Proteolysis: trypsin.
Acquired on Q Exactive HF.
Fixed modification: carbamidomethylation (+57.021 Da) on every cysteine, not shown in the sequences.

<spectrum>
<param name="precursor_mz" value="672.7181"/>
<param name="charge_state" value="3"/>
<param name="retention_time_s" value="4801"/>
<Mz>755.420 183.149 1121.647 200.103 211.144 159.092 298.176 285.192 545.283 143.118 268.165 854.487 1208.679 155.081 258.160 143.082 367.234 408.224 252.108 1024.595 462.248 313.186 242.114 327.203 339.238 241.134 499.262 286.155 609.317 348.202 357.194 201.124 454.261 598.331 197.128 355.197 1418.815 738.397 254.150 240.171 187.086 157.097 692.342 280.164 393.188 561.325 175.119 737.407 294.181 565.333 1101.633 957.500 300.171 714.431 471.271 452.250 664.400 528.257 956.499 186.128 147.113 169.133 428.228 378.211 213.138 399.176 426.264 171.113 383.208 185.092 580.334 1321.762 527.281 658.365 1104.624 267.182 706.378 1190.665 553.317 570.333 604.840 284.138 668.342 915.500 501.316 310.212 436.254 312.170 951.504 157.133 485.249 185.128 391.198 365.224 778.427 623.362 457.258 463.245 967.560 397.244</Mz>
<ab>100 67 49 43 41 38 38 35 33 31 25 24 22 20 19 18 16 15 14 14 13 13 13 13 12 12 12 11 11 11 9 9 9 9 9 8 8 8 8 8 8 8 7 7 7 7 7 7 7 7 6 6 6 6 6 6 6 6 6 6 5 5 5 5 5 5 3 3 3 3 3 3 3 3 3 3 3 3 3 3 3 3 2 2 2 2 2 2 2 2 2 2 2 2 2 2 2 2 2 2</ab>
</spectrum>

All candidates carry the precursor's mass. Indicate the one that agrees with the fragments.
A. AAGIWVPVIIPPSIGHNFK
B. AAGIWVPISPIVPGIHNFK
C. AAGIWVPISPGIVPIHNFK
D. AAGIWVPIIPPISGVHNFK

C - AAGIWVPISPGIVPIHNFK.

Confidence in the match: very strong
Explained peaks: 147.11 is y1 +K; 294.18 is y2 +F; 408.22 is y3 +N; 545.28 is y4 +H; 658.37 is y5 +I; 755.42 is y6 +P; 378.21 is y6++; 854.49 is y7 +V; 1024.60 is y9 +GI; 1121.65 is y10 +P; 561.33 is y10++; 1208.68 is y11 +S; 604.84 is y11++; 1321.76 is y12 +I; 1418.82 is y13 +P; 143.08 is b2 +AA; 200.10 is b3 +G; 313.19 is b4 +I; 499.26 is b5 +W; 598.33 is b6 +V; 391.20 is y3-NH3; 528.26 is y4-NH3; 738.40 is y6-NH3; 1104.62 is y10-NH3; 1190.67 is y11-H2O; 285.19 is a4; 471.27 is a5; 143.12 is int GI-CO; 155.08 is int PG; 157.10 is int SP-CO; 169.13 is int VP-CO; 171.11 is int GI; 183.15 is int PI-CO; 185.09 is int SP; 197.13 is int VP; 201.12 is int IS; 211.14 is int PI; 242.11 is int SPG; 252.11 is int HN; 258.16 is int WV-CO; 268.17 is int PGI; 280.16 is int PIS-H2O; 286.16 is int WV; 298.18 is int PIS; 300.17 is int IW; 310.21 is int VPI; 348.20 is int PIH; 355.20 is int ISPG; 357.19 is int GIW; 367.23 is int PGIV; 383.21 is int WVP; 397.24 is int VPIS; 399.18 is int HNF; 428.23 is int AGIW; 452.25 is int PISPG; 462.25 is int PIHN; 565.33 is int PISPGI; 609.32 is int PIHNF; 159.09 is Imm-W